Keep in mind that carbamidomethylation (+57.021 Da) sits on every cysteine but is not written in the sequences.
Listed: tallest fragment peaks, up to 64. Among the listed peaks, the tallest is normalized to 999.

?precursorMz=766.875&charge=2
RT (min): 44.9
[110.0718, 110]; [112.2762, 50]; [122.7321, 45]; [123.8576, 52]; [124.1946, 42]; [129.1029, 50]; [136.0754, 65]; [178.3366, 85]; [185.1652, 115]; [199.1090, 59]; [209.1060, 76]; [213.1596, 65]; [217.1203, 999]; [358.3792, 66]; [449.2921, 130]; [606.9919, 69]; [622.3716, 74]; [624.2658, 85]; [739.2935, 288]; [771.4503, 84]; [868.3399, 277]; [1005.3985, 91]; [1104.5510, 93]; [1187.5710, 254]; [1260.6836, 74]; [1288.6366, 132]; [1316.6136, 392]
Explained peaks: y2 +PT = 217.1203, b2 +VL = 213.1596, b4 +VH = 449.2921, b7 +PPQ = 771.4503, b11 = 1187.5710, b12 +E = 1316.6136, y2-H2O = 199.1090, a2 = 185.1652, PPQDGE internal = 624.2658, imm(H) = 110.0718
Peptide matches:
1. VLVHPPQDGEDEPT (confidence 90%)
Modifications: none; Theoretical neutral mass: 1531.7155 Da; Cleavages seen: 5 of 13; Organism: Homo sapiens; Peptide ends: one end was not made by the enzyme

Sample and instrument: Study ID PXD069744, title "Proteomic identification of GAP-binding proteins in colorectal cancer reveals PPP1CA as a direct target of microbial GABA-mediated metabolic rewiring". Species of origin: Homo sapiens. The study looks for proteins that bind glyceraldehyde-3-phosphate (GAP) in colorectal cancer cells, as part of work linking microbial GABA, TPI1-generated GAP and YAP signalling in obesity-associated colorectal cancer. RKO cell lysates were incubated with GAP or DMSO vehicle in a drug affinity responsive target stability (DARTS) experiment, with three replicates each, and analysed by label-free proteomics. Recorded for this sample: strain: RKO; material: cell lysate; health: colorectal cancer; treatment: glyceraldehyde 3-phosphate. The protease here was trypsin. The fragmentation method was HCD, and the measurements were made on Orbitrap Fusion Lumos.